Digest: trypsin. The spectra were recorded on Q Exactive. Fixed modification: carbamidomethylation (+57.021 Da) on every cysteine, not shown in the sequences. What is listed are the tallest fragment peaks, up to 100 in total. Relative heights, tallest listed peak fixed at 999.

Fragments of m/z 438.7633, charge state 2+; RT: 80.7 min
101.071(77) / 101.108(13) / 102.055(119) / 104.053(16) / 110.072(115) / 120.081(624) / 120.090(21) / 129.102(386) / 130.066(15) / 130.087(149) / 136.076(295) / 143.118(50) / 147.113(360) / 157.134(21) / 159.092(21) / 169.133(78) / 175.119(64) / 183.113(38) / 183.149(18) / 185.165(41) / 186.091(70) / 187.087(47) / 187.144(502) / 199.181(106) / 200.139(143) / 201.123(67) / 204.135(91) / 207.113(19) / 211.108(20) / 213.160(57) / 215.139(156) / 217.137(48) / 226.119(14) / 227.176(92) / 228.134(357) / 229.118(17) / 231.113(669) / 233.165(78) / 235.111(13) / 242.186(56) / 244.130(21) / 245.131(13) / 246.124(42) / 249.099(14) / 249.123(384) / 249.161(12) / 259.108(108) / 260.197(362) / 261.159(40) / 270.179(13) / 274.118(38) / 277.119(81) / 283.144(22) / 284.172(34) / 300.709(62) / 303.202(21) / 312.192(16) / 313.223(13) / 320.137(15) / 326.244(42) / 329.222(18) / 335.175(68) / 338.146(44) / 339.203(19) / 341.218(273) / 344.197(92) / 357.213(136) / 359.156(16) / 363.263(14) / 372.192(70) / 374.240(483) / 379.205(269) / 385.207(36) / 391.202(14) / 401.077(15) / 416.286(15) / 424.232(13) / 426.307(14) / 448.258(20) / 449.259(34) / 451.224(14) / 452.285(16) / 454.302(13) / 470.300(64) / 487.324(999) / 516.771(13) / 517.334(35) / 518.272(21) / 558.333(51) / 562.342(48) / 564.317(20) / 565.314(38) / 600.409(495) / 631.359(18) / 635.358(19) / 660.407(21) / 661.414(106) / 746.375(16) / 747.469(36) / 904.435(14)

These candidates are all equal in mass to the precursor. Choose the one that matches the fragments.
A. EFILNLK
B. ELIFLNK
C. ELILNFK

A, EFILNLK. Matched b and y ions: 7 for A, 4 for B and 4 for C.

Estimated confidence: 0.99
Peak annotations: [(487.324, "y4"), (120.081, "F immonium"), (600.409, "y5"), (374.240, "y3"), (129.102, "y1-H2O"), (249.123, "a2"), (260.197, "y2"), (147.113, "y1"), (228.134, "int LN"), (341.218, "int ILN"), (130.087, "y1-NH3"), (200.139, "int LN-CO"), (357.213, "y3-NH3"), (102.055, "a1"), (259.108, "b2-H2O"), (199.181, "int IL-CO"), (227.176, "int IL"), (277.119, "b2"), (233.165, "int FI-CO"), (372.192, "b3-H2O"), (470.300, "y4-NH3"), (300.709, "y5++"), (242.186, "y2-H2O"), (261.159, "int FI"), (454.302, "int ILNL"), (101.108, "K immonium")]